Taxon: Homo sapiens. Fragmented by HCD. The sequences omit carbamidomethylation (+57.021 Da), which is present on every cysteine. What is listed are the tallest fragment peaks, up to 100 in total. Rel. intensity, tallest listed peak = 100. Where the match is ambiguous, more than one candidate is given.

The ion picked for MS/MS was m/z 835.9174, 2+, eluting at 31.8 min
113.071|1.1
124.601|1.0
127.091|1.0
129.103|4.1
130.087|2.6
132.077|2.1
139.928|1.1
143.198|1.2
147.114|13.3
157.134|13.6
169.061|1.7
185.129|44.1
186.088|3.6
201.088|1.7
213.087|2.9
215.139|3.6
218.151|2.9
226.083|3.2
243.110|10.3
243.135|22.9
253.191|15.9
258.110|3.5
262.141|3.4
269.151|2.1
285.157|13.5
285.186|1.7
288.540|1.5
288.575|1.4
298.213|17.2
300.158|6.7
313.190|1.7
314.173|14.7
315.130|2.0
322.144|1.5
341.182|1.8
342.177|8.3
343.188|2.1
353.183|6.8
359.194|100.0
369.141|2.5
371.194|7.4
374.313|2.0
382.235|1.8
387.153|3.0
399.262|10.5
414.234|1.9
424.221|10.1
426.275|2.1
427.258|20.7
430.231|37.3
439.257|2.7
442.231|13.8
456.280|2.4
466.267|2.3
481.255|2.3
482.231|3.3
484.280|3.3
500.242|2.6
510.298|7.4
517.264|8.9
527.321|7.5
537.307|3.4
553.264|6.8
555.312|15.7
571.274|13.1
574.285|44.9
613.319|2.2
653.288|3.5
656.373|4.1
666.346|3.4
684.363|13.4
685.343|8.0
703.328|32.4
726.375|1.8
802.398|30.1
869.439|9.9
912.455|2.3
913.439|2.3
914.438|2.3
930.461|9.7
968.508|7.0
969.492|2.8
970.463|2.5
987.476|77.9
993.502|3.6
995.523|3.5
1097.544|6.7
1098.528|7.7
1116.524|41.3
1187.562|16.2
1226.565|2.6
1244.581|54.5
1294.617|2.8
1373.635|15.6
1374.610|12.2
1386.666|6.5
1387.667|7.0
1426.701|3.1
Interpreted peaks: {"y1-H2O": 129.10, "y1-NH3": 130.09, "y1": 147.11, "a2": 157.13, "b2": 185.13, "internal-GQ": 186.09, "internal-AE": 201.09, "internal-PD": 213.09, "internal-LE-CO": 215.14, "internal-LE": 243.14, "internal-EGA": 258.11, "y2": 262.14, "internal-GQV": 285.16, "b3": 298.21, "internal-LEG": 300.16, "internal-ALE": 314.17, "internal-EGQ": 315.13, "y3-H2O": 341.18, "y3": 359.19, "internal-ALEG": 371.19, "internal-EGAE": 387.15, "a4": 399.26, "b4": 427.26, "y4": 430.23, "a5": 456.28, "b5-H2O": 466.27, "b5": 484.28, "y5-NH3": 500.24, "y5": 517.26, "a6": 527.32, "b6-H2O": 537.31, "b6": 555.31, "y6": 574.29, "b7-H2O": 666.35, "b7": 684.36, "y7": 703.33, "y8": 802.40, "b9": 869.44, "y9-H2O": 912.46, "y9-NH3": 913.44, "y9-NH3 isotope": 914.44, "y9": 930.46, "b10": 968.51, "y10-NH3": 970.46, "y10": 987.48, "b11": 1097.54, "y11": 1116.52, "y12": 1187.56, "y13-H2O": 1226.57, "y13": 1244.58, "b14-H2O": 1294.62, "y14": 1373.64}
Match: LALEGAEGQVEGSAPDK (99%)
Modified residues: none | Precursor error: +2.6 ppm | Intensity explained: 79% | Residues whose order the peaks leave open: L1-A2